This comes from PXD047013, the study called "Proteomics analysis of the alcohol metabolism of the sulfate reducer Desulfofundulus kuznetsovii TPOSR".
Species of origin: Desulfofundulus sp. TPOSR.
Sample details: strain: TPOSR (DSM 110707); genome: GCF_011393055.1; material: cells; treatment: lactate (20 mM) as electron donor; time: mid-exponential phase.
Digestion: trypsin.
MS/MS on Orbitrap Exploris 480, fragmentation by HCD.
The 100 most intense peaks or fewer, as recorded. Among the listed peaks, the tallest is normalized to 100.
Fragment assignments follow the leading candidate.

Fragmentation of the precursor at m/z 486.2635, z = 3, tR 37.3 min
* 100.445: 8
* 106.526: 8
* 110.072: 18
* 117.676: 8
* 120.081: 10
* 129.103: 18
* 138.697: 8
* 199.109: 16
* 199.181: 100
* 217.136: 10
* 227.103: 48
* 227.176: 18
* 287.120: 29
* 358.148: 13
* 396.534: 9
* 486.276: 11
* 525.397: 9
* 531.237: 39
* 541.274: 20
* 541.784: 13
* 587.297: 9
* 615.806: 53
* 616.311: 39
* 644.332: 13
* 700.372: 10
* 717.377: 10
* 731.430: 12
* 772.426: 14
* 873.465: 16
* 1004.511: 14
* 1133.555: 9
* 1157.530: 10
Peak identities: 110.072 H immonium; 120.081 F immonium; 199.109 internal PE-CO; 199.181 a2; 227.103 internal PE; 227.176 b2; 287.120 y2; 358.148 internal PEM; 531.237 y4; 615.806 y10(2+); 616.311 y10(2+) 13C; 644.332 y5; 700.372 internal PEMTKL; 772.426 y6; 873.465 y7; 1004.511 y8; 1133.555 y9
Peptide candidates:
  LLPEMTKLPFHM	almost certain, 99%
Calculated mass: 1455.7618 Da
Precursor error: +4.7 ppm
Intensity explained: 74%
Cleavages seen: 8 of 11
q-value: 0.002
From protein: Quinate 5-dehydrogenase (SAMN02745219_02477, A0A1M6J0P5)
Precursor neutral mass: 1455.769 Da
Termini: one end was not made by the enzyme